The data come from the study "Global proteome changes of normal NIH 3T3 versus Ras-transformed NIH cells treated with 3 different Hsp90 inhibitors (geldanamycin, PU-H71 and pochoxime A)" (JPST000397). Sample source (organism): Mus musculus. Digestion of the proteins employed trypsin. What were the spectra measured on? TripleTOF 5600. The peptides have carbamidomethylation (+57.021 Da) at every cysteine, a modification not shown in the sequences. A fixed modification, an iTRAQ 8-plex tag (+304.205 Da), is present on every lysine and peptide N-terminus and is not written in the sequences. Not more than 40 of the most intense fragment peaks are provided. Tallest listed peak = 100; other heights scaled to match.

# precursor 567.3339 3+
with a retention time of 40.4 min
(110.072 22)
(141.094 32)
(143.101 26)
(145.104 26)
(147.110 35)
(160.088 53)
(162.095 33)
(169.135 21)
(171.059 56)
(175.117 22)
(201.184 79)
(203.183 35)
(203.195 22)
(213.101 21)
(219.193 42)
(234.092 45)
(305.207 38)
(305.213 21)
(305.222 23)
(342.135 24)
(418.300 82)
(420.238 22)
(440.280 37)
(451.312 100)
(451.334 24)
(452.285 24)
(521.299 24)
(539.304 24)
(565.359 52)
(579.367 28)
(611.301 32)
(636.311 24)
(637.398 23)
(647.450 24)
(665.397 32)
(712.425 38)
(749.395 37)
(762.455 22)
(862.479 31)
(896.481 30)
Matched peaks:
y1 +K: 451.312
y4 +DPV: 762.455
b1 +L: 418.300
b2 +F: 565.359
b3 +F: 712.425
intact tag: 305.207
Call: LFFPEDPVK 99%
Mods: only the fixed ones
Theoretical neutral mass: 1698.9806 Da
Precursor mass error: -0.4 ppm
Explained intensity: 24%
Backbone bonds with an ion: 5 of 8
Source protein: 5-phosphohydroxy-L-lysine phospho-lyase (Phykpl, Q8R1K4)
Neutral mass: 1698.980 Da
Order not shown by the fragments: P4-E5, D6-V8